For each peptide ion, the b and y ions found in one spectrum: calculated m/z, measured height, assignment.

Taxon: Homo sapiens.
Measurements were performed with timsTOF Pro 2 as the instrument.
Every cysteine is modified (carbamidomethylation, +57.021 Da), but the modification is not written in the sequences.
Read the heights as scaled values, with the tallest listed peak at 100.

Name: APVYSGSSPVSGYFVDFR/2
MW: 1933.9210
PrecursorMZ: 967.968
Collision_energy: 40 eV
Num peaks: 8
268.166 58 b3
322.187 78 y2
437.214 100 y3
518.261 33 b5
662.314 58 b7
749.346 62 b8
945.468 49 b10
1186.589 70 y10

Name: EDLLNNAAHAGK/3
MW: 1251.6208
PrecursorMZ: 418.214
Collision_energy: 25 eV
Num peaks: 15
245.077 21 b2
275.171 40 y3
277.656 40 y6^2+
334.677 34 y7^2+
391.699 61 y8^2+
412.230 47 y4
448.241 84 y9^2+
483.267 46 y5
504.783 53 y10^2+
554.305 99 y6
562.296 45 y11^2+
585.288 6 b5
668.347 100 y7
782.390 73 y8
895.474 14 y9

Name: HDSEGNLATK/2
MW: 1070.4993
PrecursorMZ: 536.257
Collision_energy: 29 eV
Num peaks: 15
248.160 25 y2
253.093 71 b2
340.125 42 b3
432.282 31 y4
469.168 8 b4
526.189 48 b5
546.325 8 y5
603.346 44 y6
640.232 100 b6
732.389 35 y7
753.316 50 b7
819.421 48 y8
824.353 52 b8
925.401 59 b9
934.448 46 y9

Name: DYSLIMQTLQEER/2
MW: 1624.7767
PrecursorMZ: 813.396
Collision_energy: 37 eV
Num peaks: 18
279.098 17 b2
366.130 44 b3
433.204 24 y3
479.214 100 b4
561.263 20 y4
592.298 35 b5
674.347 21 y5
723.338 38 b6
775.394 49 y6
851.397 9 b7
903.453 28 y7
952.444 34 b8
1034.494 98 y8
1065.529 21 b9
1147.578 19 y9
1193.587 23 b10
1260.662 4 y10
1347.694 26 y11

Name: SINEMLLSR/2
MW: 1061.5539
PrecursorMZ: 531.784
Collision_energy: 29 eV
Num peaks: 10
262.151 7 y2
315.166 13 b3
375.235 15 y3
444.209 4 b4
488.319 24 y4
575.249 2 b5
619.360 17 y5
748.402 13 y6
862.445 100 y7
975.529 8 y8

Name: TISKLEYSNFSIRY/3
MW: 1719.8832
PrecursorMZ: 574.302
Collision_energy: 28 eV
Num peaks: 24
215.139 28 b2
338.182 17 y2
343.187 24 y5^2+
400.208 22 y6^2+
430.266 35 b4
443.725 26 y7^2+
451.266 31 y3
525.256 21 y8^2+
538.298 73 y4
543.350 24 b5
589.777 25 y9^2+
672.393 32 b6
685.367 68 y5
710.367 26 y11^2+
753.883 100 y12^2+
799.410 25 y6
810.425 33 y13^2+
835.456 5 b7
886.442 24 y7
922.488 17 b8
1036.531 29 b9
1049.505 17 y8
1178.548 5 y9
1291.632 16 y10

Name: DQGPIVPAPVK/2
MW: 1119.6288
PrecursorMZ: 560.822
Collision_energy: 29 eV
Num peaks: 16
244.093 14 b2
301.114 28 b3
343.234 19 y3
398.167 11 b4
414.271 28 y4
511.251 20 b5
511.324 100 y5
610.320 47 b6
610.392 24 y6
707.372 9 b7
723.476 16 y7
778.409 36 b8
820.529 24 y8
875.462 10 b9
877.551 87 y9
974.531 2 b10

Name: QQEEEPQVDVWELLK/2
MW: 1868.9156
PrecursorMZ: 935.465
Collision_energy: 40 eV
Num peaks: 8
502.324 100 y4
644.252 96 b5
688.403 55 y5
741.305 52 b6
869.364 88 b7
902.498 59 y7
1226.678 16 y10
1355.721 52 y11

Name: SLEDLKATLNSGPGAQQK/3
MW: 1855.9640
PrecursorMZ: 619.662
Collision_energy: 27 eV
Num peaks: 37
314.674 45 y6^2+
343.185 42 y7^2+
386.701 55 y8^2+
403.230 19 y3
443.723 46 y9^2+
445.193 17 b4
474.267 6 y4
486.274 27 b9^2+
500.265 21 y10^2+
531.289 37 y5
543.295 51 b10^2+
550.788 42 y11^2+
558.277 32 b5
586.812 34 b11^2+
615.322 35 b12^2+
628.341 100 y6
650.354 21 y13^2+
663.849 23 b13^2+
685.363 63 y7
686.372 18 b6
706.896 43 y14^2+
727.878 19 b15^2+
757.409 5 b7
764.410 36 y15^2+
772.395 54 y8
828.931 91 y16^2+
855.936 26 b17^2+
858.457 26 b8
885.473 21 y17^2+
886.438 19 y9
971.541 37 b9
999.522 22 y10
1085.584 29 b10
1100.569 9 y11
1171.607 11 y12
1172.616 18 b11
1229.637 4 b12

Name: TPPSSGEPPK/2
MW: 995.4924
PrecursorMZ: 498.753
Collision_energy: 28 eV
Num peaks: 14
244.166 10 y2
296.160 18 b3
341.218 55 y3
383.193 23 b4
470.261 14 y4
527.246 14 b6
527.282 12 y5
614.314 13 y6
656.289 12 b7
701.346 23 y7
753.341 13 b8
798.399 100 y8
850.394 11 b9
895.452 18 y9

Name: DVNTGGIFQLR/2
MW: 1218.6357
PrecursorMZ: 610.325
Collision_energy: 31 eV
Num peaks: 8
430.193 47 b4
563.330 56 y4
676.414 46 y5
733.436 100 y6
790.457 54 y7
891.505 31 y8
932.447 45 b9
1005.548 23 y9

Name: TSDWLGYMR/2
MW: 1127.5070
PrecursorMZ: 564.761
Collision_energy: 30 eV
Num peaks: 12
304.114 14 b3
306.159 9 y2
469.223 8 y3
490.193 9 b4
526.244 78 y4
603.277 12 b5
639.328 100 y5
660.299 3 b6
823.362 5 b7
825.408 27 y6
940.435 40 y7
1027.467 8 y8